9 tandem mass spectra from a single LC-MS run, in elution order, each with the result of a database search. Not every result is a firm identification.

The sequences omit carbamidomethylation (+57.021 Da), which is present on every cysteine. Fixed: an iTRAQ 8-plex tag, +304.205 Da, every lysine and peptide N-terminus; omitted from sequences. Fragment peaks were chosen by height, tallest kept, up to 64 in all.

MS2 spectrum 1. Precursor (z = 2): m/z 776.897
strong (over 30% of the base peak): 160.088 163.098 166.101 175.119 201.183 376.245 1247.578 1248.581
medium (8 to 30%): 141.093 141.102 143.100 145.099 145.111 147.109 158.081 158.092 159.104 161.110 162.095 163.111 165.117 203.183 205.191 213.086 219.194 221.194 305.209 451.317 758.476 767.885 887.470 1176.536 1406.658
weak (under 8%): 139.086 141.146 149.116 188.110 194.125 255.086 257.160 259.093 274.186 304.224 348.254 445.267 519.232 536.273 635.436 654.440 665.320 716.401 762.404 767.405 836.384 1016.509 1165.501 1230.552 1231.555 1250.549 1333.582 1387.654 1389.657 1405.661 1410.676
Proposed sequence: ACEGNNSQLVR at M+1
Probability: 0.99
Molecular formula: C55[13C]7H106N21[15N]O22S
Calculated mass: 1550.7778 Da
Protein: Ankyrin repeat domain-containing protein 50 (MAE_44620, B0JTI1)
Residues: 371-381
Taxon: Microcystis aeruginosa
Explained peaks: 175.119 y1 +R | 274.186 y2 +V | 716.401 y6 | 887.470 y8 +GN | 1016.509 y9 +E | 1176.536 y10 +C | 376.245 b1 +A | 536.273 b2 +C | 665.320 b3 +E | 836.384 b5 +GN | 1165.501 b8 +NSQ | 158.092 y1-NH3 | 257.160 y2-NH3 | 348.254 a1 | 767.885 p-NH3^2 | 305.209 intact tag

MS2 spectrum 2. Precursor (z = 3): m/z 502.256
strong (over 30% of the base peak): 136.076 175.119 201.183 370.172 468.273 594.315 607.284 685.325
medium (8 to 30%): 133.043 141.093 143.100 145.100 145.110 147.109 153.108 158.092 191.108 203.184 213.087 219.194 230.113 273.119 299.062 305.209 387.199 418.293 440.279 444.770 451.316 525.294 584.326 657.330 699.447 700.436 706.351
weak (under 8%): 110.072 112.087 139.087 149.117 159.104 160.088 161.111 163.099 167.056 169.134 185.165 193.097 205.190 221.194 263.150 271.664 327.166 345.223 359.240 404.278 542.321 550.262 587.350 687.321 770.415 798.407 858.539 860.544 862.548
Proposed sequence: YGCIVGYPDR at M+1
Probability: 0.99
Molecular formula: C60[13C]7H102N17[15N]O19S
Calculated mass: 1502.7495 Da
Explained peaks: 175.119 y1 +R | 387.199 y3 +PD | 550.262 y4 +Y | 607.284 y5 +G | 706.351 y6 +V | 468.273 b1 +Y | 525.294 b2 +G | 685.325 b3 +C | 798.407 b4 +I | 158.092 y1-NH3 | 273.119 y2-NH3 | 370.172 y3-NH3 | 440.279 a1 | 657.330 a3 | 770.415 a4 | 213.087 internal-PD | 112.087 imm(R-NH3) | 133.043 imm(C(cam)) | 136.076 imm(Y)

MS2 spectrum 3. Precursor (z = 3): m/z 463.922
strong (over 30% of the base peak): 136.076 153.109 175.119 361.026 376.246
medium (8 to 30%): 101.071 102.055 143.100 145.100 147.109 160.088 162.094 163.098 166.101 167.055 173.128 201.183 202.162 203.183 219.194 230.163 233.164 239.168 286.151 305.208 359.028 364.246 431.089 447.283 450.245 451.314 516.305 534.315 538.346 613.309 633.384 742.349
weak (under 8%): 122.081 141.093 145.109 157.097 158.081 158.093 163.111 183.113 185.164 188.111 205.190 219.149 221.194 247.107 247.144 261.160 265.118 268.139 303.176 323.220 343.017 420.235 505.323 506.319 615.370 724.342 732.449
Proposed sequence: AASIEYFQR at M+1
Probability: 0.99
Molecular formula: C56[13C]7H97N16[15N]O18
Calculated mass: 1387.7403 Da
Protein: Phycobiliprotein ApcE (apcE, B0JW16)
Residues: 212-220
Taxon: Microcystis aeruginosa
Explained peaks: 175.119 y1 +R | 303.176 y2 +Q | 450.245 y3 +F | 613.309 y4 +Y | 742.349 y5 +E | 376.246 b1 +A | 447.283 b2 +A | 534.315 b3 +S | 158.093 y1-NH3 | 286.151 y2-NH3 | 724.342 y5-H2O | 516.305 b3-H2O | 506.319 a3 | 101.071 imm(Q) | 102.055 imm(E) | 136.076 imm(Y)

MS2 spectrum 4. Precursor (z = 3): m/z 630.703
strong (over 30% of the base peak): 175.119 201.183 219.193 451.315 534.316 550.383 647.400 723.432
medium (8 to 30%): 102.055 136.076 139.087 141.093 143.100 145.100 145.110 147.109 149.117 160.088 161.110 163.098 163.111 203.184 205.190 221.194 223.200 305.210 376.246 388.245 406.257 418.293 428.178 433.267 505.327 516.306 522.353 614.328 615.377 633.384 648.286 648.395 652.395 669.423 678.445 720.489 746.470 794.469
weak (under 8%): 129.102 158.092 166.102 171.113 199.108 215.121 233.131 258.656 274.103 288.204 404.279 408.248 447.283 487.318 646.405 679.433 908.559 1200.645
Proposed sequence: QTLFISSEGAVK at M+2
Probability: 0.99
Molecular formula: C71[13C]14H142N20[15N]2O25
Calculated mass: 1887.0927 Da
Protein: Phytase-like domain-containing protein (MAE_59000, B0JJ14)
Residues: 102-113
Taxon: Microcystis aeruginosa
Explained peaks: 451.315 y1 +K | 550.383 y2 +V | 678.445 y4 +GA | 433.267 b1 +Q | 534.316 b2 +T | 647.400 b3 +L | 794.469 b4 +F | 516.306 b2-H2O | 274.103 internal-SEG | 102.055 imm(E) | 305.210 intact tag

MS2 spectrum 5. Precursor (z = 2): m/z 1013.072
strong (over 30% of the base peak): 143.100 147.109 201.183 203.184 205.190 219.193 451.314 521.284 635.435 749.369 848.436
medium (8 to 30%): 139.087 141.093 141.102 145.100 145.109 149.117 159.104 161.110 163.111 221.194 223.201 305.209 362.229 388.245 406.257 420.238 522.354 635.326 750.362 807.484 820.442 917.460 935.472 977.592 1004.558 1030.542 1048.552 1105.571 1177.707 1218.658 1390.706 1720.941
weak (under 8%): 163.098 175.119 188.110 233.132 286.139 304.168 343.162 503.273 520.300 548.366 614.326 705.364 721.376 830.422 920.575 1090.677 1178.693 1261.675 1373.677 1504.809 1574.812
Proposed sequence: TN[+0.9840]NNVSLGLGDLAK
Probability: 0.85
Next best: TNN[+0.9840]NVSLGLGDLAK 0.10
Molecular formula: C73[13C]14H149N23[15N]2O29
Calculated mass: 2024.1363 Da
Protein: Photosystem II extrinsic protein V (psbV, B0JSW0)
Residues: 74-87
Taxon: Microcystis aeruginosa
Explained peaks (best match): 451.314 y1 +K | 522.354 y2 +A | 635.435 y3 +L | 807.484 y5 +GD | 920.575 y6 +L | 977.592 y7 +G | 1090.677 y8 +L | 1177.707 y9 +S | 406.257 b1 +T | 521.284 b2 +N[+0.9840] | 635.326 b3 +N | 749.369 b4 +N | 848.436 b5 +V | 935.472 b6 +S | 1048.552 b7 +L | 1105.571 b8 +G | 1218.658 b9 +L | 1390.706 b11 +GD | 1574.812 b13 +LA | 503.273 b2-H2O | 830.422 b5-H2O | 917.460 b6-H2O | 1030.542 b7-H2O | 1373.677 b11-NH3 | 721.376 a4 | 820.442 a5 | 1004.558 p-NH3^2 | 286.139 internal-LGD | 343.162 internal-GLGD | 305.209 intact tag

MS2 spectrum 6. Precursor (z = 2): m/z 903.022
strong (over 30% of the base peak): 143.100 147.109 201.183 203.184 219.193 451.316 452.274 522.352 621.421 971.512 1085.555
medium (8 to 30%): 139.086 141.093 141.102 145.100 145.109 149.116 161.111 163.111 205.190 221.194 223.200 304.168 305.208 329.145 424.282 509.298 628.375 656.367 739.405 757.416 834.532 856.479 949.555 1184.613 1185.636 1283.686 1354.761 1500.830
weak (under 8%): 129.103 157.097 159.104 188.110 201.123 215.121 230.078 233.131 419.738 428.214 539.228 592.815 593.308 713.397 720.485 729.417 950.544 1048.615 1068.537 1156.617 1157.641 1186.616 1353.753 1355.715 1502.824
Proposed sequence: FGFTVN[+0.9840]NVVAK
Probability: 0.99
Molecular formula: C70[13C]14H133N19[15N]2O22
Calculated mass: 1804.0344 Da
Protein: Transketolase (MAE_14970, B0JUD1)
Residues: 652-662
Taxon: Microcystis aeruginosa
Explained peaks: 451.316 y1 +K | 522.352 y2 +A | 621.421 y3 +V | 720.485 y4 +V | 834.532 y5 +N | 949.555 y6 +N[+0.9840] | 1048.615 y7 +V | 1353.753 y10 +GFT | 452.274 b1 +F | 509.298 b2 +G | 656.367 b3 +F | 757.416 b4 +T | 856.479 b5 +V | 971.512 b6 +N[+0.9840] | 1085.555 b7 +N | 1184.613 b8 +V | 1283.686 b9 +V | 739.405 b4-H2O | 1068.537 b7-NH3 | 424.282 a1 | 628.375 a3 | 729.417 a4 | 1156.617 a8 | 201.123 internal-TV | 329.145 internal-VN[+0.9840]N | 428.214 internal-VN[+0.9840]NV | 305.208 intact tag

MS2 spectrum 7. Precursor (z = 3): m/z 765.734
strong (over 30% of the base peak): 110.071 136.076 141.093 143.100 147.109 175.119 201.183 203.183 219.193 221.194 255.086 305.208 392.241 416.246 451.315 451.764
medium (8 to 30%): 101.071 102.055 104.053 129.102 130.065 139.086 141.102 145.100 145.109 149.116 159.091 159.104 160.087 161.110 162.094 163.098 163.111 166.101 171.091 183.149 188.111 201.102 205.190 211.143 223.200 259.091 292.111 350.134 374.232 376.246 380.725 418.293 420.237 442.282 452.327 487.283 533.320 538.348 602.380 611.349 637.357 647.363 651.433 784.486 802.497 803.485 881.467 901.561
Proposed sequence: SPLLSVYADMSNTCK at M+1
Probability: 0.60
Next best: SPLLSVYADMSN[+0.9840]TCK 0.10
Explained peaks (best match): 451.315 y1 +K | 611.349 y2 +C | 392.241 b1 +S | 602.380 b3 +PL | 802.497 b5 +LS | 901.561 b6 +V | 784.486 b5-H2O | 104.053 imm(M) | 136.076 imm(Y)

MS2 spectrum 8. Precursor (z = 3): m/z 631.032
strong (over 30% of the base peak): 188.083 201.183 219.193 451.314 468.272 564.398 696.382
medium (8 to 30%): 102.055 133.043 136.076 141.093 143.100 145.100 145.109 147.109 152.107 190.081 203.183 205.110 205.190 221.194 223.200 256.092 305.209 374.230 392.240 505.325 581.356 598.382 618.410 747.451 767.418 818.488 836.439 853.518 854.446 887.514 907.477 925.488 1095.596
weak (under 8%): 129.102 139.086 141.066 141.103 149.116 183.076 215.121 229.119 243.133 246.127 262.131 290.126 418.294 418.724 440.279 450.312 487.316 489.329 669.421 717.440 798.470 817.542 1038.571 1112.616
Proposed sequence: SLIEACLEAFK at M+2
Probability: 0.99
Molecular formula: C71[13C]14H141N19[15N]2O24S
Calculated mass: 1888.0589 Da
Protein: Phosphoribosylformylglycinamidine synthase subunit PurL (purL, B0JV28)
Residues: 246-256
Taxon: Microcystis aeruginosa
Explained peaks: 451.314 y1 +K | 598.382 y2 +F | 669.421 y3 +A | 392.240 b1 +S | 505.325 b2 +L | 618.410 b3 +I | 747.451 b4 +E | 818.488 b5 +A | 581.356 y2-NH3 | 487.316 b2-H2O | 102.055 imm(E) | 133.043 imm(C(cam)) | 305.209 intact tag

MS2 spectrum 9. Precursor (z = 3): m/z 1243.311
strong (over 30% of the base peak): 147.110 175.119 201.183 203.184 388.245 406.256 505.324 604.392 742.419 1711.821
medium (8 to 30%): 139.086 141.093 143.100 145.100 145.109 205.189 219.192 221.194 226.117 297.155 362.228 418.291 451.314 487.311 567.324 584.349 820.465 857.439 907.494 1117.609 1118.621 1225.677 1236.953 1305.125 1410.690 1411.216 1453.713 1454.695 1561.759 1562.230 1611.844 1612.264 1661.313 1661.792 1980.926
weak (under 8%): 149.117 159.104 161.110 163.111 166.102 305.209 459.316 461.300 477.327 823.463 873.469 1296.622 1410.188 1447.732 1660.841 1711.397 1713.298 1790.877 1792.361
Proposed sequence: TVVSESPIPPYRDGAEFEETVFLDSAPQAIR at M+3
Probability: 0.90
Molecular formula: C160[13C]7H258N41[15N]O54
Calculated mass: 3723.8939 Da
Protein: CRISPR-associated protein Csc3 (MAE_30700, B0JKV3)
Residues: 653-683
Taxon: Microcystis aeruginosa
Explained peaks: 175.119 y1 +R | 584.349 y5 | 742.419 y7 +SA | 857.439 y8 +D | 1117.609 y10 +FL | 406.256 b1 +T | 505.324 b2 +V | 604.392 b3 +V | 820.465 b5 +SE | 907.494 b6 +S | 873.469 b13^2 | 567.324 y5-NH3 | 487.311 b2-H2O | 477.327 a2 | 297.155 internal-APQ | 305.209 intact tag | 1118.621 y10 isotope

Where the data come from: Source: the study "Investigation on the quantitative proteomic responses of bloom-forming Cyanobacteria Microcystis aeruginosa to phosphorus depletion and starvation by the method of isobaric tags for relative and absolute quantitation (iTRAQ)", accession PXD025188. The sample under study is from Microcystis aeruginosa. Cells ground in liquid nitrogen, TCA/acetone precipitation, SDT lysis, FASP trypsin digestion, 8-plex iTRAQ labelling, pooled, SCX fractionation into 15 fractions, C18 nanoLC-MS/MS (60 min) on Q Exactive, positive mode, top-10 HCD. Recorded for this sample: strain: FACHB-905; material: cells; medium: BG-11 with varied phosphorus; time: 7 days; mixed conditions: phosphorus 5.4 mg/L (2 replicates), 0.054 mg/L (3 replicates), 0 mg/L (3 replicates); fraction: SCX fraction 5. Proteolysis: trypsin. How were the spectra acquired? On Q Exactive HF, using HCD.